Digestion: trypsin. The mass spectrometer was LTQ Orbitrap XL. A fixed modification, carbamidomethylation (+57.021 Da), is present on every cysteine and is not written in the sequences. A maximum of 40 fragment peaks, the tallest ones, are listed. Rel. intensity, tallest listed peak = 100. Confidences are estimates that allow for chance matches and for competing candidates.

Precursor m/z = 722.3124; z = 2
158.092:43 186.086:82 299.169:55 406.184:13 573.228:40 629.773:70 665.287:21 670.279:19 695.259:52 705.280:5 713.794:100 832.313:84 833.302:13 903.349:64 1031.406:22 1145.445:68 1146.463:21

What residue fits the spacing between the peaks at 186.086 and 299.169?
The gap amounts to 113.083; the matching residue is leucine or isoleucine (L/I) at residue mass 113.084.

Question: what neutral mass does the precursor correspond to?
That works out to 1442.610 Da: (m/z − 1.00728) × 2.

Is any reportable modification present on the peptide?
No, none to report.

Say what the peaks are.
* 406.184 = y(3)+
* 695.259 = y(5)+
* 832.313 = y(6)+
* 903.349 = y(7)+
* 1031.406 = y(8)+
* 1145.445 = y(9)+
* 573.228 = y(9)++
* 629.773 = y(10)++
* 665.287 = y(11)++
* 186.086 = b(2)+
* 299.169 = b(3)+
* 158.092 = a(2)+
* 713.794 = precursor-NH3++

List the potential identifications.
NALNQAHCEACR (99%)

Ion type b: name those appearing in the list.
b2 and b3.

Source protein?
Pterin-4-alpha-carbinolamine dehydratase (phhB, Q88EH2), residues 2 to 13.